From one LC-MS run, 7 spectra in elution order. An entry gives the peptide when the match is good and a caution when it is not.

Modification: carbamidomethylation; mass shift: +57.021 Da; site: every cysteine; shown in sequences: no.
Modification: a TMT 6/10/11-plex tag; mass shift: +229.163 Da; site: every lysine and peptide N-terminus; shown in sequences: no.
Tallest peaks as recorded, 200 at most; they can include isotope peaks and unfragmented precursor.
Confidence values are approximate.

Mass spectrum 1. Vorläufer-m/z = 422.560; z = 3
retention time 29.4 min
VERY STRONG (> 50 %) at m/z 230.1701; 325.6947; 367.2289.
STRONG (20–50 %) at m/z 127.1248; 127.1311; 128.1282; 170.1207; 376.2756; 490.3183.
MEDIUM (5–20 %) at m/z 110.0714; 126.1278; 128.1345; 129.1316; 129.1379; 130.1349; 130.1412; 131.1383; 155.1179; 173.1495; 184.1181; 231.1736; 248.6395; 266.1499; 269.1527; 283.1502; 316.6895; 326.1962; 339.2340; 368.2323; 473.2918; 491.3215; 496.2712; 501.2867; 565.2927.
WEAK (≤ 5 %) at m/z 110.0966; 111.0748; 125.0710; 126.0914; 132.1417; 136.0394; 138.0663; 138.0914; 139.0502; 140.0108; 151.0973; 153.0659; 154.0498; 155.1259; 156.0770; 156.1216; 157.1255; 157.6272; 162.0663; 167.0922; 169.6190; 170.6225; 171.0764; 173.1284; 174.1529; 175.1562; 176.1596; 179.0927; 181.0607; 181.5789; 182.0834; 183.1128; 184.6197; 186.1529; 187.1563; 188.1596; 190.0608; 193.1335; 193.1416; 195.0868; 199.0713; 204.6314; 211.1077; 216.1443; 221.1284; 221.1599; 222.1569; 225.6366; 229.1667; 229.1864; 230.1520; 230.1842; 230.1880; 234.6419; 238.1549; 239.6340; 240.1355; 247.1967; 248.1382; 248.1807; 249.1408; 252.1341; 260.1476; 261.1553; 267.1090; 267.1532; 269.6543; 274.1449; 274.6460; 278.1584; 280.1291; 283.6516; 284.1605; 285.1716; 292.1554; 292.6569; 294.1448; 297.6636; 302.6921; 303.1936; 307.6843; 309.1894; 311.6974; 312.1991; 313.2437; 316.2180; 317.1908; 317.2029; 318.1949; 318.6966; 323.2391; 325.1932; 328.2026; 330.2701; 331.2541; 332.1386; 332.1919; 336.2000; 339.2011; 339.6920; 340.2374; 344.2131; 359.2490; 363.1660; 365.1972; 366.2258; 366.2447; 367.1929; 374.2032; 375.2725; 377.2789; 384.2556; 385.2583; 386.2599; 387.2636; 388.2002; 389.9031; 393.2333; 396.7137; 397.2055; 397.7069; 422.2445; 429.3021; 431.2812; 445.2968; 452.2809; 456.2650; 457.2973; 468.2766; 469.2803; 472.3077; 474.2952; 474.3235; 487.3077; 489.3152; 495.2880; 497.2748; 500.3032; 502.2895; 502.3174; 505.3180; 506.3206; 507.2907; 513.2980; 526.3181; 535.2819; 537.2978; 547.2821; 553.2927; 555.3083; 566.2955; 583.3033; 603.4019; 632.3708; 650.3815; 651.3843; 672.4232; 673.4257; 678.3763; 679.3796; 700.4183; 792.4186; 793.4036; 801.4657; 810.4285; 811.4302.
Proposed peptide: no peptide assigned

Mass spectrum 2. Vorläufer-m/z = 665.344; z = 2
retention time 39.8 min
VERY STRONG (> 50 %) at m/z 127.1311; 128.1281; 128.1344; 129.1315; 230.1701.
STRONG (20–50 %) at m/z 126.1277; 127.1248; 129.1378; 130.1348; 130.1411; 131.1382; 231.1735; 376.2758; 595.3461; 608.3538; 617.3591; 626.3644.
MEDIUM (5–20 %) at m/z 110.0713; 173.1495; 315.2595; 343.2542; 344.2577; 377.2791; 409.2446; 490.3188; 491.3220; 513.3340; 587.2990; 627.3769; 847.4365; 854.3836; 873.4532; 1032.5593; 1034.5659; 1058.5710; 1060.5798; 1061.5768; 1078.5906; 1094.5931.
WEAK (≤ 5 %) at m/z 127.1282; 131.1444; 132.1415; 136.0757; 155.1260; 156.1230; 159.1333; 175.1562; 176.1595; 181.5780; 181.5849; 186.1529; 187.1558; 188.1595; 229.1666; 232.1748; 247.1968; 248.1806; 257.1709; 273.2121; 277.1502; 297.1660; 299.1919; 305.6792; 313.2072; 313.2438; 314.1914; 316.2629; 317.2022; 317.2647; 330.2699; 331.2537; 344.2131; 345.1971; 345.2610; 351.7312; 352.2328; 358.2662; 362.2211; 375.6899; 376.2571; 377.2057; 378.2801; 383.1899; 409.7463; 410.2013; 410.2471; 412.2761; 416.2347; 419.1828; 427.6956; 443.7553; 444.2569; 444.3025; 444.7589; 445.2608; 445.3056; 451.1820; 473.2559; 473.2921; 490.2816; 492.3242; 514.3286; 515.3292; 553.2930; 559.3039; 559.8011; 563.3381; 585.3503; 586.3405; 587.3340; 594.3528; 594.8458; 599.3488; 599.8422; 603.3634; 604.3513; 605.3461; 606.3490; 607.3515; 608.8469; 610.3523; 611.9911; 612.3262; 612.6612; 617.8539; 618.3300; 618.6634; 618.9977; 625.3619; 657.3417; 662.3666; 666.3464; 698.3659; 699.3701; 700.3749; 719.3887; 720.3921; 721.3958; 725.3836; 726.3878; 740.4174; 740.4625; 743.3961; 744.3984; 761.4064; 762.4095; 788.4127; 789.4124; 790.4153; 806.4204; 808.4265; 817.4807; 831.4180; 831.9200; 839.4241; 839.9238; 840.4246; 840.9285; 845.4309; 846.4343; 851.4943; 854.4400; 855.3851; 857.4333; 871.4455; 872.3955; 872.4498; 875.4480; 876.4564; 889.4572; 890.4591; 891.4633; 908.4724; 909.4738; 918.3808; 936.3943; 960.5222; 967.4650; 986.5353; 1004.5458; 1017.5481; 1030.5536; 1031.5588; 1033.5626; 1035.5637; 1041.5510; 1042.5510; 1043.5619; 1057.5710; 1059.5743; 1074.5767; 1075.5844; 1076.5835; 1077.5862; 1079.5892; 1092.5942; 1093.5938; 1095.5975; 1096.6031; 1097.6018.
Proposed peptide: IS(ph)TNDNK - 40% or ITS(ph)NDNK - 25%
Labelled peaks for the first candidate: 376.2758 [y1+], 490.3188 [y2+], 605.3461 [y3+], 719.3887 [y4+], 343.2542 [b1+], 358.2662 [y1-H2O+], 473.2921 [y2-NH3+], 587.3340 [y3-H2O+], 889.4572 [y6-H3PO4+], 412.2761 [b2-H3PO4+], 627.3769 [b4-H3PO4+], 936.3943 [b6-H2O+], 315.2595 [a1+], 230.1701 [whole tag], 126.1277 [reporter], 127.1248 [reporter], 127.1282 [reporter], 127.1311 [reporter], 128.1281 [reporter], 128.1344 [reporter], 129.1315 [reporter], 129.1378 [reporter], 130.1348 [reporter], 130.1411 [reporter], 131.1382 [reporter], 131.1444 [reporter], 132.1415 [reporter isotope], 231.1735 [whole tag isotope], 232.1748 [whole tag 2nd isotope], 316.2629 [a1+ isotope], 317.2647 [a1+ 2nd isotope], 344.2577 [b1+ isotope], 345.2610 [b1+ 2nd isotope], 377.2791 [y1+ isotope], 378.2801 [y1+ 2nd isotope], 491.3220 [y2+ isotope], 492.3242 [y2+ 2nd isotope], 606.3490 [y3+ isotope]

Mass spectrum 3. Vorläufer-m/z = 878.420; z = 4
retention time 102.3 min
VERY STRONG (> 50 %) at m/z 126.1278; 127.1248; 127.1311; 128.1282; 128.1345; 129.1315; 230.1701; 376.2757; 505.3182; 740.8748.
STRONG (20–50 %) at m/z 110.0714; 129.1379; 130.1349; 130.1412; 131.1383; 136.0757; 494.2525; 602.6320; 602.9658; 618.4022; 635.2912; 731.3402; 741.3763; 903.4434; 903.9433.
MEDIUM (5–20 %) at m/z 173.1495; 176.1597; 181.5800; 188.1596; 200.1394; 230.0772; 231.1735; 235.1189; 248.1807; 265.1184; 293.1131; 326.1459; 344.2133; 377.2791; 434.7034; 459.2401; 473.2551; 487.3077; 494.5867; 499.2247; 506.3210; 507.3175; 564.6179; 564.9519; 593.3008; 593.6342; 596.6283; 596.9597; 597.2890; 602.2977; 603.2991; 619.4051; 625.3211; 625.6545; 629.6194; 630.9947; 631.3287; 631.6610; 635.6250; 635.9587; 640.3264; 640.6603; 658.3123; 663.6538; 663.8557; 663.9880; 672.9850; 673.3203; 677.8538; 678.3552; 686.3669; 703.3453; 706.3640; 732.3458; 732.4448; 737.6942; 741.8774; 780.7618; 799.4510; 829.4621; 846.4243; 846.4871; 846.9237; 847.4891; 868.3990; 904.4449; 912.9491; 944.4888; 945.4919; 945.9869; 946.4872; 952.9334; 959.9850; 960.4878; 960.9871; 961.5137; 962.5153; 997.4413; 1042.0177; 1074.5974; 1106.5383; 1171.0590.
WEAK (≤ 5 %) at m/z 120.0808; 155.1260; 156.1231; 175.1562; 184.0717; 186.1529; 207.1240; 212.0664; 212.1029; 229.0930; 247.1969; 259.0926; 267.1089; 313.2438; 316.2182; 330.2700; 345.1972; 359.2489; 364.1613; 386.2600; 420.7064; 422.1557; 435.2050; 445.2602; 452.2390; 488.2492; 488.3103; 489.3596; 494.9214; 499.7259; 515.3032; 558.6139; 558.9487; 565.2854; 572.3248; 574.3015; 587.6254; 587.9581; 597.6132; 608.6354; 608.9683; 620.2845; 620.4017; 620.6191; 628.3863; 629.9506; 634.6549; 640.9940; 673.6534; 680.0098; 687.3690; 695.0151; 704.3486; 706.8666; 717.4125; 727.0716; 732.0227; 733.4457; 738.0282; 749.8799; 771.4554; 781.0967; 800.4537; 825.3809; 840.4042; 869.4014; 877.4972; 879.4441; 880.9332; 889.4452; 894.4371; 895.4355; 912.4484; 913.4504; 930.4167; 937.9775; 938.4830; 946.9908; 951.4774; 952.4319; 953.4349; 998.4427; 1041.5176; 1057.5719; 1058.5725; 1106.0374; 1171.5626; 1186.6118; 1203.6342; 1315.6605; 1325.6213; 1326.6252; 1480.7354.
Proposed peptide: unknown

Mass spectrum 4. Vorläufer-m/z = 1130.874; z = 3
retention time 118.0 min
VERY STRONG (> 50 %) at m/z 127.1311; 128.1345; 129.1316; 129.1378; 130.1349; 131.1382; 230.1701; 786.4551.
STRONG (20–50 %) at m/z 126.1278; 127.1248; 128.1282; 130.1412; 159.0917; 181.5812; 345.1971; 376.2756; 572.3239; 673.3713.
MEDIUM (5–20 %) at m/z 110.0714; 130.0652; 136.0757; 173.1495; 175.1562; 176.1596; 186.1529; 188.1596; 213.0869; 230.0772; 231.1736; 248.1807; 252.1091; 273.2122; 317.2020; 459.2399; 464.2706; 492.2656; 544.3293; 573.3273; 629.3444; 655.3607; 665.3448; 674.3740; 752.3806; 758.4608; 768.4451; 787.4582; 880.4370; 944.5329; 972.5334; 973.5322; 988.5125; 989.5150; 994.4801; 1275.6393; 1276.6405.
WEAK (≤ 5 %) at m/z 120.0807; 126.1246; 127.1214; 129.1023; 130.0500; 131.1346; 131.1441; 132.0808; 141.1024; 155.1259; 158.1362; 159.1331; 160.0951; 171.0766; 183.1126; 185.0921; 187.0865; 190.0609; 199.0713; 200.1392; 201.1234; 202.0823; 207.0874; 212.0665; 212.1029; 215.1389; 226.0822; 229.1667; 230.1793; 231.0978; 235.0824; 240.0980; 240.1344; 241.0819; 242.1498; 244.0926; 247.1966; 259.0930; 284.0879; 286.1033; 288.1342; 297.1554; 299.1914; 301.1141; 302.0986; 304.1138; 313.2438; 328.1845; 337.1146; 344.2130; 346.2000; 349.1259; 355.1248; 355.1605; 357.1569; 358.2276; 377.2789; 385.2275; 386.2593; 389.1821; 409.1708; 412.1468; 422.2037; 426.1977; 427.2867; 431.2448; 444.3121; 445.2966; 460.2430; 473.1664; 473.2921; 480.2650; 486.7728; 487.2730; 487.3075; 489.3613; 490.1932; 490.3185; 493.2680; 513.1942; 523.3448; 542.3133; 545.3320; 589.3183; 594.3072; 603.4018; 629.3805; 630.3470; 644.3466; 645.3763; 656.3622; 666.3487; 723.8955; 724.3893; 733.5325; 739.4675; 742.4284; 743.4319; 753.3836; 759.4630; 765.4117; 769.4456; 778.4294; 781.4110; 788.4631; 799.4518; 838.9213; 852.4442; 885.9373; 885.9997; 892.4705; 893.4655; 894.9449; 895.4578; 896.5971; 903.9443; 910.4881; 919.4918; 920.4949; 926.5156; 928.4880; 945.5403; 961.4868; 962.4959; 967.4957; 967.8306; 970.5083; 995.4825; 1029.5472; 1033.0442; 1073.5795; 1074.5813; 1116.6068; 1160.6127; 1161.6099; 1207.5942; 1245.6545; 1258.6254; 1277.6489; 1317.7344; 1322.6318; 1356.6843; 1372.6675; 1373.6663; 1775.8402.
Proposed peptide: no peptide assigned

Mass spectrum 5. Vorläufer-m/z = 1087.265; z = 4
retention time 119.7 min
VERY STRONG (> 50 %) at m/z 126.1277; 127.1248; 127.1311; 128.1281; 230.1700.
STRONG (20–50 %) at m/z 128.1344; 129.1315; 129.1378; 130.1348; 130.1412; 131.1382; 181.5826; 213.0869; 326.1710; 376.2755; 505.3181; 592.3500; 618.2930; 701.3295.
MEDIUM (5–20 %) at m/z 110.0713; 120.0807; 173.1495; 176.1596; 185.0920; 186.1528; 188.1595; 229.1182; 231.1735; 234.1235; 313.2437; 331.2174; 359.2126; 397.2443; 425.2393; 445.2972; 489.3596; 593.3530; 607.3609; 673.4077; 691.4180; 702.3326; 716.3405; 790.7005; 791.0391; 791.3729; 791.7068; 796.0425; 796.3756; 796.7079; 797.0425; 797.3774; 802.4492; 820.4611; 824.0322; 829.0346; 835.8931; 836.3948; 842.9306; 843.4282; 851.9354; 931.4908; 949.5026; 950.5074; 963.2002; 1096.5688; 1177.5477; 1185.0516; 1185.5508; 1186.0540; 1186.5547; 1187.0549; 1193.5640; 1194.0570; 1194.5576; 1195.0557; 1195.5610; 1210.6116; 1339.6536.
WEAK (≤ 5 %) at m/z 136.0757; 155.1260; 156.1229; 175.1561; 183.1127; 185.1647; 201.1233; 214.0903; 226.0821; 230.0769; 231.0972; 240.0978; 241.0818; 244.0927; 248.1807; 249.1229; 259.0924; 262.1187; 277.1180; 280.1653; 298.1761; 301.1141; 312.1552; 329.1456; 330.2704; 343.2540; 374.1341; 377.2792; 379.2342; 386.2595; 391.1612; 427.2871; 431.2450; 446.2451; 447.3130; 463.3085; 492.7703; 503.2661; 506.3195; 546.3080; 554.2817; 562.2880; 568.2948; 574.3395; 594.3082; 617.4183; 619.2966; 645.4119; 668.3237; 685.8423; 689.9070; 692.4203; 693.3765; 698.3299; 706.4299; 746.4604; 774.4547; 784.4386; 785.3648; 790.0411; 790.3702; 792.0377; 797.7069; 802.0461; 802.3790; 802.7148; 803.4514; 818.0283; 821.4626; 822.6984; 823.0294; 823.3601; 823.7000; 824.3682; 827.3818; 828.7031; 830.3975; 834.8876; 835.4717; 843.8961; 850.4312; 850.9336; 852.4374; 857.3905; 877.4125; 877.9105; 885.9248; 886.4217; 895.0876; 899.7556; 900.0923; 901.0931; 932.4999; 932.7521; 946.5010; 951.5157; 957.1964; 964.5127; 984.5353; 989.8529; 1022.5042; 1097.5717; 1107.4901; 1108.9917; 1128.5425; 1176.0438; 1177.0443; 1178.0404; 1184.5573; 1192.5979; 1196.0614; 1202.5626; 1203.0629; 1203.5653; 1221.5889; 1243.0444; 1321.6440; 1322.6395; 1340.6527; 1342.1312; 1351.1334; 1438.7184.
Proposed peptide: none found

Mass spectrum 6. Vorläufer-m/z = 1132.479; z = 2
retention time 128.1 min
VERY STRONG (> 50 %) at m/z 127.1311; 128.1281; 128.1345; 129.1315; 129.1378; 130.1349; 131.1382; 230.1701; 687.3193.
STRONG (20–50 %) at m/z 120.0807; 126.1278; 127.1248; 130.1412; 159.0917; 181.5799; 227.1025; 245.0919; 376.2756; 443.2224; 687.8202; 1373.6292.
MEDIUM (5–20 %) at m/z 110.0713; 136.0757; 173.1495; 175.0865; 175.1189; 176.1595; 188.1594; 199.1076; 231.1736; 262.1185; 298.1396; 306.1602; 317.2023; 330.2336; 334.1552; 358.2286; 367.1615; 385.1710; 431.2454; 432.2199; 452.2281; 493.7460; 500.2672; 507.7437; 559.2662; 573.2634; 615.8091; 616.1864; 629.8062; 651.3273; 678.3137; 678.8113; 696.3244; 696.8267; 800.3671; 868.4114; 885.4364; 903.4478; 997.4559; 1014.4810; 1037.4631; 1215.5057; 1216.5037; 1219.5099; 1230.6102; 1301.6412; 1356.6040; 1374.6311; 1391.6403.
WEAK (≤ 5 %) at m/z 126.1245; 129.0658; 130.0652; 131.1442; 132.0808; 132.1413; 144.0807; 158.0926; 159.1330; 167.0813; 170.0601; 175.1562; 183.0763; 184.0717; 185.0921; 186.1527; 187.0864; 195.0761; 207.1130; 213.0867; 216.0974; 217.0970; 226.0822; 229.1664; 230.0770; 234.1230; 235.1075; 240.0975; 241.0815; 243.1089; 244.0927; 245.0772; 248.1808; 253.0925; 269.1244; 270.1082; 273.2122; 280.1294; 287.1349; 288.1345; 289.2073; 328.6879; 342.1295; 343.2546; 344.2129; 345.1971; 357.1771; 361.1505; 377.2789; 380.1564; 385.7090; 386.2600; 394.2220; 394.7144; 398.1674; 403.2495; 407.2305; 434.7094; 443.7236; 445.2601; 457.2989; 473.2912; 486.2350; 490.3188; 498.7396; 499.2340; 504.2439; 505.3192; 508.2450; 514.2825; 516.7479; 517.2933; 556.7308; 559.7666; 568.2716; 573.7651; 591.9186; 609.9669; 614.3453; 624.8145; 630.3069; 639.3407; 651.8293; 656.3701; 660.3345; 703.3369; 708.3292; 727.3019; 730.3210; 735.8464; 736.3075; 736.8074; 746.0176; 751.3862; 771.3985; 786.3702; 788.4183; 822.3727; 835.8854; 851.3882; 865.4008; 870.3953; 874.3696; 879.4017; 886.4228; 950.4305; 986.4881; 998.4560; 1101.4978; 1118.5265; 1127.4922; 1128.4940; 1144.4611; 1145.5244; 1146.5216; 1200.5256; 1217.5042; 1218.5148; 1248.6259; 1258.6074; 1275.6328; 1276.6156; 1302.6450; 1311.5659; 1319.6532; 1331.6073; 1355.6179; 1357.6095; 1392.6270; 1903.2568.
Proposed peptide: SNS(ph)RNDEMLDPEASFWG - 90%
Labelled peaks: 262.1185 [y2+], 317.2023 [b1+], 431.2454 [b2+], 736.3075 [b10++], 500.2672 [b3-H3PO4+], 656.3701 [b4-H3PO4+], 885.4364 [b6-H3PO4+], 1014.4810 [b7-H3PO4+], 1145.5244 [b8-H3PO4+], 573.2634 [b8-H3PO4++], 1258.6074 [b9-H3PO4+], 629.8062 [b9-H3PO4++], 1373.6292 [b10-H3PO4+], 687.3193 [b10-H3PO4++], 727.3019 [b10-H2O++], 735.8464 [b11-H3PO4++], 800.3671 [b12-H3PO4++], 835.8854 [b13-H3PO4++], 879.4017 [b14-H3PO4++], 289.2073 [a1+], 403.2495 [a2+], 280.1294 [int(PEA-H2O)], 298.1396 [int(PEA)], 342.1295 [int(DPE)], 385.1710 [int(PEAS)], 120.0807 [F immonium], 159.0917 [W immonium], 230.1701 [whole tag], 126.1245 [reporter], 126.1278 [reporter], 127.1248 [reporter], 127.1311 [reporter], 128.1281 [reporter], 128.1345 [reporter], 129.1315 [reporter], 129.1378 [reporter], 130.1349 [reporter], 130.1412 [reporter], 131.1382 [reporter], 131.1442 [reporter], 132.1413 [reporter isotope], 231.1736 [whole tag isotope], 573.7651 [b8-H3PO4++ isotope], 630.3069 [b9-H3PO4++ isotope], 687.8202 [b10-H3PO4++ isotope], 736.8074 [b10++ isotope], 1146.5216 [b8-H3PO4+ isotope], 1374.6311 [b10-H3PO4+ isotope]

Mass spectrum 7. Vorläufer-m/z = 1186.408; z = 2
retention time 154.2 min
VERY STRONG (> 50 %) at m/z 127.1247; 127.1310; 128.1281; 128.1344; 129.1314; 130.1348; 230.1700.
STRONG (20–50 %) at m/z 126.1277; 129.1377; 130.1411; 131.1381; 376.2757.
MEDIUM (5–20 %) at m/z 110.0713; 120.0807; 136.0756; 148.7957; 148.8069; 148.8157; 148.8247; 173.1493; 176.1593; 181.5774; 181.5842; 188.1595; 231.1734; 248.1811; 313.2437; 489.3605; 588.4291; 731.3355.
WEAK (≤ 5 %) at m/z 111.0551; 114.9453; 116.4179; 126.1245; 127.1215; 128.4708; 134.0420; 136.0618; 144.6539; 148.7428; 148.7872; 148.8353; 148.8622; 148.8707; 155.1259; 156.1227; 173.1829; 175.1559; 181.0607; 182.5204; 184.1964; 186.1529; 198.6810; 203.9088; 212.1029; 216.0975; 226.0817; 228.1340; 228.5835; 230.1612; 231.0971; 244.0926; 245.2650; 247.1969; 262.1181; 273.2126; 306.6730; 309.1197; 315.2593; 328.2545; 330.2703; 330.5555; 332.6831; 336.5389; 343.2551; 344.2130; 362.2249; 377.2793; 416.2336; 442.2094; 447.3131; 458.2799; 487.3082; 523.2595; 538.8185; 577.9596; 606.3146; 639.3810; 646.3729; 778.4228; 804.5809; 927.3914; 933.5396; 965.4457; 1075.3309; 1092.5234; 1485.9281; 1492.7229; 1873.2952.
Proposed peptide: no peptide assigned

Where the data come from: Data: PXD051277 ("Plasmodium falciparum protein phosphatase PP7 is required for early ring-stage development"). The sample derives from Plasmodium falciparum 3D7. Sample conditions: strain: 3D7 DiCre PP7-HA:loxP; material: schizonts (saponin-lysed parasite pellet); medium: RPMI 1640 with Albumax II in human erythrocytes; extract: SMOAC phosphopeptide enrichment, basic reversed-phase fractionation; tmt channels: vehicle (DMSO) vs rapamycin-induced PP7 disruption, 5 each; fraction: fraction 4. Protease used: trypsin. These are HCD spectra acquired on Orbitrap Eclipse.